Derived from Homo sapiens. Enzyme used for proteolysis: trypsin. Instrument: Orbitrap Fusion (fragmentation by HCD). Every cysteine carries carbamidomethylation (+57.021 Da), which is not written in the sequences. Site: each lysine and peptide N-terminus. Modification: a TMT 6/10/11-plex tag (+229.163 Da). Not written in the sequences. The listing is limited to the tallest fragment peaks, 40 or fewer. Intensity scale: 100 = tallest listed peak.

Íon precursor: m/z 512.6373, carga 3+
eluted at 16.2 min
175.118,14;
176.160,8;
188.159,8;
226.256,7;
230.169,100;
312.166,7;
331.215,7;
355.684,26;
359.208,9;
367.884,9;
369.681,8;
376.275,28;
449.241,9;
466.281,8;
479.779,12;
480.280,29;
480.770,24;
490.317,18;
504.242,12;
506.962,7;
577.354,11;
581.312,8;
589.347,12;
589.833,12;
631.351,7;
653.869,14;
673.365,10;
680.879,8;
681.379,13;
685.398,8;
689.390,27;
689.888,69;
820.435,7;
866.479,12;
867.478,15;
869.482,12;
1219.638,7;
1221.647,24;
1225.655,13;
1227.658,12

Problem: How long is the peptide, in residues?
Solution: Residues: 7.

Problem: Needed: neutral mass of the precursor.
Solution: 1534.890 Da, from (m/z − 1.00728) × 3.

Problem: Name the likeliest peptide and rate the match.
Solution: EKNESNK [99%]

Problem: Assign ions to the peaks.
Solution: y1+ 376.275, y2+ 490.317, y3+ 577.354, y5+ 820.435, y6++ 589.347, b1+ 359.208, b4++ 480.280, a1+ 331.215, p-NH3+++ 506.962, whole tag 230.169

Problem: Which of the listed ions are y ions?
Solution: y1, y2, y3, y5 and y6.

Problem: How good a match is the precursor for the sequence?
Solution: The error is -1.5 ppm relative to the theoretical m/z of 512.6381.

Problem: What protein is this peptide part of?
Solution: FACT complex subunit SPT16 (SUPT16H, Q9Y5B9), residues 109 to 115.